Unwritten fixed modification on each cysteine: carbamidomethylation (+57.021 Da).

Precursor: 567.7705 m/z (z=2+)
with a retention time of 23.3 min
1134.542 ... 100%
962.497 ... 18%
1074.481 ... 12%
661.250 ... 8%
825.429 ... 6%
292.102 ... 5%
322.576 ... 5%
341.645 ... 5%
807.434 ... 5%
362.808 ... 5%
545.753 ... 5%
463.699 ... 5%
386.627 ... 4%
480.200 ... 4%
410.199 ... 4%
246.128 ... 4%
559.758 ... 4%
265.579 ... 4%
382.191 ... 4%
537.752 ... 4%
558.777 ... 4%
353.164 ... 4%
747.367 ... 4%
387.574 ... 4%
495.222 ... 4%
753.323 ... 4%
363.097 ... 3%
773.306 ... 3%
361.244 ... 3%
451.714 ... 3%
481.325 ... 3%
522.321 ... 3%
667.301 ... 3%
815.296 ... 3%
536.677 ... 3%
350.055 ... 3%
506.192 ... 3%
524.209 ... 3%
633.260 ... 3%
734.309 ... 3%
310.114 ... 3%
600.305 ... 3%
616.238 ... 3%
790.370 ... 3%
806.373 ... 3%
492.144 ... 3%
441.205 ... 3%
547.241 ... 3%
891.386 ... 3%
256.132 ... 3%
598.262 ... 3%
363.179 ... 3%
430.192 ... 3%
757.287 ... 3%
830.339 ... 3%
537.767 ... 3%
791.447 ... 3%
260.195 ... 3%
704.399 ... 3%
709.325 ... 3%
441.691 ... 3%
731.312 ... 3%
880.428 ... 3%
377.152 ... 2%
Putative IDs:
* GDHVDLDTLK, carrying a sodium ion in place of a proton (+21.982 Da) at an undetermined site [90%]
Fragment matches:
1134.542 ... 100% <precursor>
962.497 ... 18% <y(8)>
1074.481 ... 12% <n/a>
661.250 ... 8% <n/a>
825.429 ... 6% <y(7)>
292.102 ... 5% <b(3)-H2O>
322.576 ... 5% <n/a>
341.645 ... 5% <n/a>
807.434 ... 5% <n/a>
362.808 ... 5% <n/a>
545.753 ... 5% <n/a>
463.699 ... 5% <n/a>
386.627 ... 4% <n/a>
480.200 ... 4% <n/a>
410.199 ... 4% <n/a>
246.128 ... 4% <n/a>
559.758 ... 4% <n/a>
265.579 ... 4% <n/a>
382.191 ... 4% <n/a>
537.752 ... 4% <n/a>
558.777 ... 4% <n/a>
353.164 ... 4% <n/a>
747.367 ... 4% <n/a>
387.574 ... 4% <n/a>
495.222 ... 4% <n/a>
753.323 ... 4% <n/a>
363.097 ... 3% <n/a>
773.306 ... 3% <n/a>
361.244 ... 3% <y(3)>
451.714 ... 3% <n/a>
481.325 ... 3% <n/a>
522.321 ... 3% <n/a>
667.301 ... 3% <n/a>
815.296 ... 3% <n/a>
536.677 ... 3% <n/a>
350.055 ... 3% <n/a>
506.192 ... 3% <b(5)-H2O>
524.209 ... 3% <b(5)>
633.260 ... 3% <n/a>
734.309 ... 3% <n/a>
310.114 ... 3% <b(3)>
600.305 ... 3% <n/a>
616.238 ... 3% <n/a>
790.370 ... 3% <n/a>
806.373 ... 3% <n/a>
492.144 ... 3% <n/a>
441.205 ... 3% <n/a>
547.241 ... 3% <n/a>
891.386 ... 3% <n/a>
256.132 ... 3% <n/a>
598.262 ... 3% <n/a>
363.179 ... 3% <n/a>
430.192 ... 3% <n/a>
757.287 ... 3% <n/a>
830.339 ... 3% <n/a>
537.767 ... 3% <n/a>
791.447 ... 3% <n/a>
260.195 ... 3% <y(2)>
704.399 ... 3% <n/a>
709.325 ... 3% <n/a>
441.691 ... 3% <n/a>
731.312 ... 3% <n/a>
880.428 ... 3% <n/a>
377.152 ... 2% <n/a>

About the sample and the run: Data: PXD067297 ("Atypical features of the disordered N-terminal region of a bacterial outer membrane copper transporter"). Material from Caulobacter vibrioides NA1000 was analysed. Sample details: strain: NA1000; medium: PYE. enzyme=trypsin. The data come from timsTOF Pro.